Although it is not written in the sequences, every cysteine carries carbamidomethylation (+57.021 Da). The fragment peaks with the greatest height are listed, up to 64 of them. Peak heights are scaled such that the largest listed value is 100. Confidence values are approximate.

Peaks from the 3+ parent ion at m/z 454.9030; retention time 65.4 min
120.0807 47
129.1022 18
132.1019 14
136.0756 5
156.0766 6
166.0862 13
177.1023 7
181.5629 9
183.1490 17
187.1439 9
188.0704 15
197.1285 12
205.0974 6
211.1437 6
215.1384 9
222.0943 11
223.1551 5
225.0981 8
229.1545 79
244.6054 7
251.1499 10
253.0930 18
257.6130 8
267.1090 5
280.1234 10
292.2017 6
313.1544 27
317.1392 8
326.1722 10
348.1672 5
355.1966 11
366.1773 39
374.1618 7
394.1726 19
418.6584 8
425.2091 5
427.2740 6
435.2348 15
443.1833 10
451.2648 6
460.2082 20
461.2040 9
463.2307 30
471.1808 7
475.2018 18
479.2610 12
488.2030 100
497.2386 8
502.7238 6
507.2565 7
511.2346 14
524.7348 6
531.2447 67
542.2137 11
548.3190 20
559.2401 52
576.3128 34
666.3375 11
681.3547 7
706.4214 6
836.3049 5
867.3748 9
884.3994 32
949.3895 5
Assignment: RCGNAPLDHLPL
Conf.: 99%
Cleavages seen: 8 of 11; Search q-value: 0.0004; Protein: Aryl hydrocarbon receptor nuclear translocator 2 (ARNT2, Q9HBZ2); Specificity: one end was not made by the enzyme
Marked peaks:
b4: 488.2030
y2: 229.1545
a5: 531.2447
b5: 559.2401
LDH internal: 366.1773
y5-H2O: 576.3128
b8: 884.3994
PLDH internal: 463.2307
a4: 460.2082
y1: 132.1019
b9(2+): 511.2346
LDHL internal: 479.2610
b5-NH3: 542.2137
b5(2+): 280.1234
PLD internal: 326.1722
b8-NH3: 867.3748
b2: 317.1392
b4-NH3: 471.1808
b4(2+): 244.6054
b3: 374.1618
y2-H2O: 211.1437
b9-NH3(2+): 502.7238

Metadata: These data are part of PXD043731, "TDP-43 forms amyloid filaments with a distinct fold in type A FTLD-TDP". Sample from Homo sapiens. The study determines cryo-EM structures of assembled TDP-43 filaments from prefrontal cortex of individuals with type A FTLD-TDP. Mass spectrometry of the sarkosyl-insoluble, pronase-treated filament fraction was used to identify post-translational modifications of assembled TDP-43. The two runs are STAGE-tip fractions of chymotryptic digests; there is no control group. The proteins underwent chymotrypsin digestion. Spectra from Orbitrap Eclipse, fragmentation method HCD.